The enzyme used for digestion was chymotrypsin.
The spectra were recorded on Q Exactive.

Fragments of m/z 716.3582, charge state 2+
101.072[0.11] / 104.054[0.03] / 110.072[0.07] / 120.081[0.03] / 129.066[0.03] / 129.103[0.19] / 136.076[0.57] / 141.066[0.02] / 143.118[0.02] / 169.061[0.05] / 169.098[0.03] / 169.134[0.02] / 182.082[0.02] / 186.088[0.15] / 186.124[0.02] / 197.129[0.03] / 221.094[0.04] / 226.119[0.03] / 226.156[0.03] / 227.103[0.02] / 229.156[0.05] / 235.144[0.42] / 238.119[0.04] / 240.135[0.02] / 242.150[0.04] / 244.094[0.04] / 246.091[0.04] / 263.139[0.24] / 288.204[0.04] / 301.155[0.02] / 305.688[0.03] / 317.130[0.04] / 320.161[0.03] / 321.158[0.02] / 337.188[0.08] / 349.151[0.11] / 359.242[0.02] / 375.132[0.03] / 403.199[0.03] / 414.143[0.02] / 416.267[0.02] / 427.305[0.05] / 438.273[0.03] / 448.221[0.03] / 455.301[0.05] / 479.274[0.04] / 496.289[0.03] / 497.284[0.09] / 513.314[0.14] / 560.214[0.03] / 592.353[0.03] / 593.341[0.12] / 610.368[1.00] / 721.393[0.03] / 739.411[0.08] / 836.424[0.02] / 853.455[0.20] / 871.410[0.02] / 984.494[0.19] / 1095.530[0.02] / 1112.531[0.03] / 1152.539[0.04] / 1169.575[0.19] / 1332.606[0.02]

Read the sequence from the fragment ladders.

The precursor appears at m/z 716.3582 with charge 2+; its neutral mass is 1430.702 Da.

y ladder from the C-terminus, baseline water + proton = 19.018:
y2 288.204: +269.186 = perhaps L/I + R (order unknown)
y3 359.242: +71.038 = A
y4 416.267: +57.025 = G
y5 513.314: +97.047 = P
y6 610.368: +97.054 = P
y7 739.411: +129.043 = E
y8 853.455: +114.044 = N
y9 984.494: +131.039 = M
y11 1169.575: +185.081 = perhaps A + N, or G + Q (order unknown)
MH+ minus the last y ion: 262.13 = perhaps V + Y (order unknown)

b-ion ladder, read starting at the N-terminus, from a single proton (1.007):
b2 263.139: +262.132 = perhaps V + Y (order unknown)
b3 320.161: +57.022 = G
b4 448.221: +128.060 = Q

That gives [262.132]GQMNEPPGA[269.186]; these steps do not settle the rest.

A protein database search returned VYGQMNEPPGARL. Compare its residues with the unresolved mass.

- VY: calculated 262.132, observed 262.132
- RL: calculated 269.185, observed 269.186
Calculated mass 1430.698 Da; observed 1430.702 Da.

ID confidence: 99%
Assignments: y6 = 610.37, imm Y = 136.08, a2 = 235.14, b2 = 263.14, y8 = 853.46, y11 = 1169.58, y9 = 984.49, int GQ = 186.09, y5 = 513.31, y6-17 = 593.34, imm Q = 101.07, int YGQ = 349.15, y7 = 739.41, int NE = 244.09, y2 = 288.20, int PPGAR = 479.27, int GQM = 317.13, int YG = 221.09, y11-17 = 1152.54, int MN = 246.09, int GA = 129.07, b3 = 320.16, int PGA = 226.12, b4 = 448.22, y5-17 = 496.29, imm M = 104.05, y6^2 = 305.69, int MNE = 375.13, y8-17 = 836.42, y3 = 359.24, y4 = 416.27, y10-17 = 1095.53, int EP = 227.10